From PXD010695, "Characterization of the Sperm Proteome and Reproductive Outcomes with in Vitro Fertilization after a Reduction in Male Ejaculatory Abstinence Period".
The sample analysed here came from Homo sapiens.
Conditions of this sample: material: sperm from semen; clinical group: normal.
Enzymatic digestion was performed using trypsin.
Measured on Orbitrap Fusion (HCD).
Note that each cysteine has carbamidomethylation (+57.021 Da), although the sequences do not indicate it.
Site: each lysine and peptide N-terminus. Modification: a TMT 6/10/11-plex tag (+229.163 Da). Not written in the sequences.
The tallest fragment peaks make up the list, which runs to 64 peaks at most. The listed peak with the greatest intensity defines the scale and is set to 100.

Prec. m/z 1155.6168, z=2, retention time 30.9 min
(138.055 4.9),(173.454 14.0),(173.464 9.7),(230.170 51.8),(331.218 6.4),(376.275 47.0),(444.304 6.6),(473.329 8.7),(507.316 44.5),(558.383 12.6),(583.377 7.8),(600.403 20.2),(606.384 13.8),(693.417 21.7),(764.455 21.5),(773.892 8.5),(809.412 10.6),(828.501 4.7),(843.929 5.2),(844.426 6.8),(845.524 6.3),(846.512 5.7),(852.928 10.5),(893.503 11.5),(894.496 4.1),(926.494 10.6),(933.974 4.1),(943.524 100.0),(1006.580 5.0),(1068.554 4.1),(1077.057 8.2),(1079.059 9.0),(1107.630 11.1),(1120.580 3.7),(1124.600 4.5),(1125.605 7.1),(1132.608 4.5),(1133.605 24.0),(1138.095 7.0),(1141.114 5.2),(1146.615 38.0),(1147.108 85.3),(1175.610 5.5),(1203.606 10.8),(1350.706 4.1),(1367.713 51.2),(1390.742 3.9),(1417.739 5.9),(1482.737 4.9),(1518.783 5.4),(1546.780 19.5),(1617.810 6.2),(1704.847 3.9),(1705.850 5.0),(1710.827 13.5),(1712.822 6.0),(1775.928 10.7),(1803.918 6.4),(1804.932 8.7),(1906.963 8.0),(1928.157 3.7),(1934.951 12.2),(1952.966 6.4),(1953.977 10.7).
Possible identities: {"TIRPMDMETIEASVMK": "very high, 99%"}
PTMs: only the fixed ones; Formula: C93[13C]8H174N22[15N]2O30S3; Precursor mass error: -0.4 ppm; Matched intensity: 80%; Backbone bonds with an ion: 13 of 15; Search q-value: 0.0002; Source protein: Pyruvate dehydrogenase E1 component subunit beta, mitochondrial (PDHB, P11177); Species: Homo sapiens; Observed mass: 2309.219 Da; Residues whose order the peaks leave open: P4-M5, M7-E8
Interpreted peaks:
376.275	y1
507.316	y2
606.384	y3
693.417	y4
764.455	y5
893.503	y6
1006.580	y7
1107.630	y8
1367.713	y10
1482.737	y11
1710.827	y13
933.974	y14++
331.218	b1
444.304	b2
600.403	b3
828.501	b5
943.524	b6
1203.606	b8
1417.739	b10
1546.780	b11
773.892	b11++
1617.810	b12
809.412	b12++
1704.847	b13
852.928	b13++
1803.918	b14
1934.951	b15
583.377	b3-NH3
926.494	b6-NH3
843.929	b13-H2O++
1175.610	a8
1518.783	a11
1775.928	a14
1906.963	a15
1146.615	parent-H2O++
1147.108	parent-NH3++
230.170	cleaved tag
844.426	b13-H2O++ 13C
1705.850	b13 13C
1804.932	b14 13C